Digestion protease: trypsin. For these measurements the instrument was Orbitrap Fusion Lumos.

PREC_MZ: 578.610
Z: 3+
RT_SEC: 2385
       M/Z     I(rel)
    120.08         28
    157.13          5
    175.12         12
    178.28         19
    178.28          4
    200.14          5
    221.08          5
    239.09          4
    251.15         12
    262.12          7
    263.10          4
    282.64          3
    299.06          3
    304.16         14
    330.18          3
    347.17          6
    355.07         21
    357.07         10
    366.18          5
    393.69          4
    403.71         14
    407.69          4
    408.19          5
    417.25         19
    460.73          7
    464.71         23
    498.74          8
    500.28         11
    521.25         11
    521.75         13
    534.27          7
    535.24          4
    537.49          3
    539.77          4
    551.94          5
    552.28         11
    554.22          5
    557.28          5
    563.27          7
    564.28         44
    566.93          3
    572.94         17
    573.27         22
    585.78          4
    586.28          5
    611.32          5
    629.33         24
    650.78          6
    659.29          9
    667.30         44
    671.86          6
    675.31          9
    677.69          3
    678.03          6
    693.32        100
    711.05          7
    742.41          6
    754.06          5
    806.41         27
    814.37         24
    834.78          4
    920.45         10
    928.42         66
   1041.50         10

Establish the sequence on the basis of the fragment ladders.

The neutral mass is 1732.808 Da for the 3+ precursor at m/z 578.610.

The y ions, taken from the C-terminus, build up from water plus a proton (19.018):
y1 175.12: +156.10 = R
y2 304.16: +129.04 = E
y3 417.25: +113.09 = L/I
y4 564.28: +147.03 = M(+15.99)
y5 693.32: +129.04 = E
y6 806.41: +113.09 = L/I
y7 920.45: +114.04 = N
Taking the last y ion from MH+ leaves 813.37 = an unresolved gap

b ladder, read from the N-terminal end, beginning with a proton (1.007):
b2 251.15: +250.14 = perhaps H + L/I (order unknown)
b3 366.18: +115.03 = D
b5 552.28: +186.10 = perhaps S + V (order unknown)
b6 667.30: +115.02 = D
b7 814.37: +147.07 = F
b8 928.42: +114.05 = N
b9 1041.50: +113.08 = L/I

From these steps alone: {250.14}D{186.10}DFNLEM(ox)LER. Read L as L or I.

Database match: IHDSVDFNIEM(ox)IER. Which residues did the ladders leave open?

IH accounts for the 250.14 gap (calc. 250.143).
SV accounts for the 186.10 gap (calc. 186.100).
The whole peptide comes to 1732.809 Da, against 1732.808 measured.

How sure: confident, 99%
Peak annotations:
693.32,y5
928.42,b8
667.30,b6
564.28,y4
120.08,imm. F
806.41,y6
814.37,b7
629.33,y5-64
464.71,b8(2+)
573.27,precursor-17(3+) M+1
417.25,y3
572.94,precursor-17(3+)
304.16,y2
403.71,y6(2+)
521.75,b9(2+) M+1
251.15,b2
175.12,y1
552.28,b5
500.28,y4-64
521.25,b9(2+)
1041.50,b9
920.45,y7
675.31,y5-18
659.29,b11(2+)
262.12,int. FN
534.27,y8(2+)
460.73,y7(2+)
347.17,y5(2+)
650.78,b11-17(2+)
742.41,y6-64
366.18,b3
557.28,precursor-64(3+)
586.28,b10(2+) M+1
407.69,b7(2+)
585.78,b10(2+)
263.10,int. DF
282.64,y4(2+)